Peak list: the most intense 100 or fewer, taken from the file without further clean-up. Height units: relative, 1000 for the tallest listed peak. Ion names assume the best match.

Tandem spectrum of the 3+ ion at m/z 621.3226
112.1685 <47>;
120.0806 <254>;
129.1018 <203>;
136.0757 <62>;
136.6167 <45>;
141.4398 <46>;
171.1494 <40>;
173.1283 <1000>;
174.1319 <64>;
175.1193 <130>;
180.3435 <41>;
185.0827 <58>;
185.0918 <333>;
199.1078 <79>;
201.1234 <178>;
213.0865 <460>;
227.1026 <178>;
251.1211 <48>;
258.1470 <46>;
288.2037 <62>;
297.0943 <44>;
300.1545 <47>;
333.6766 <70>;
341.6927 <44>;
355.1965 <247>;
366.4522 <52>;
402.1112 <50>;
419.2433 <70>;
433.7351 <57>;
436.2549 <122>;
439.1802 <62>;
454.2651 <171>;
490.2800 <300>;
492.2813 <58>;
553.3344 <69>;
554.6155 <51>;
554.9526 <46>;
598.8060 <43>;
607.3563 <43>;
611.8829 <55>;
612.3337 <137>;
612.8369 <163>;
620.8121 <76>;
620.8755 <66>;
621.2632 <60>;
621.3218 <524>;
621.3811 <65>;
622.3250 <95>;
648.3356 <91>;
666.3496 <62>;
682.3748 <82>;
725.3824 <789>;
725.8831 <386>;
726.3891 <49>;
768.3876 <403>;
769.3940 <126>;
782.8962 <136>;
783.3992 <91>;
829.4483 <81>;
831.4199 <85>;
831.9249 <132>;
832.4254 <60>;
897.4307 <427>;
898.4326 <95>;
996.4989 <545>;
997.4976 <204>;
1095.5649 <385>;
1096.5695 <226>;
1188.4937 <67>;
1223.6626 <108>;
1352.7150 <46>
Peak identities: 120.0806 [imm F]; 173.1283 [a2]; 174.1319 [a2 M+1]; 175.1193 [y1]; 185.0918 [int. PD-CO]; 199.1078 [int. PE-CO]; 201.1234 [b2]; 213.0865 [int. PD]; 227.1026 [int. PE]; 258.1470 [int. EK]; 288.2037 [y2]; 355.1965 [int. PEK]; 419.2433 [y3]; 433.7351 [b8++]; 439.1802 [int. PDPE]; 454.2651 [int. PEKV]; 490.2800 [y4]; 553.3344 [int. PEKVV]; 554.6155 [y14+++]; 554.9526 [y14+++ M+1]; 612.3337 [y10++]; 612.8369 [y10++ M+1]; 621.3218 [p+++]; 666.3496 [int. PDPEKV]; 682.3748 [int. PEKVVE]; 725.3824 [y12++]; 725.8831 [y12++ M+1]; 726.3891 [y12++ M+2]; 768.3876 [y6]; 769.3940 [y6 M+1]; 782.8962 [y13++]; 783.3992 [y13++ M+1]; 831.4199 [y14++]; 831.9249 [y14++ M+1]; 832.4254 [y14++ M+2]; 897.4307 [y7]; 898.4326 [y7 M+1]; 996.4989 [y8]; 997.4976 [y8 M+1]; 1095.5649 [y9]; 1096.5695 [y9 M+1]; 1223.6626 [y10]; 1352.7150 [y11]
Potential peptides:
1) SLPDPEKVVEFMAMLR: 99%
Chemical formula: C83H136N20O24S2 | Calculated mass: 1860.9478 Da | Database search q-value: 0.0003 | Residues the ladder does not order: S1-L2, F11-M12

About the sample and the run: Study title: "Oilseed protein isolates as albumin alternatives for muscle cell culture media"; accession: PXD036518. Conditions of this sample: organism: Brassica napus; material: rapeseed protein isolate; extract: alkaline extraction, acid precipitation, soluble at pH 7.2, ultrafiltration 3 kDa. The proteins had been digested by trypsin. Which instrument and fragmentation? Orbitrap Exploris 480 and HCD.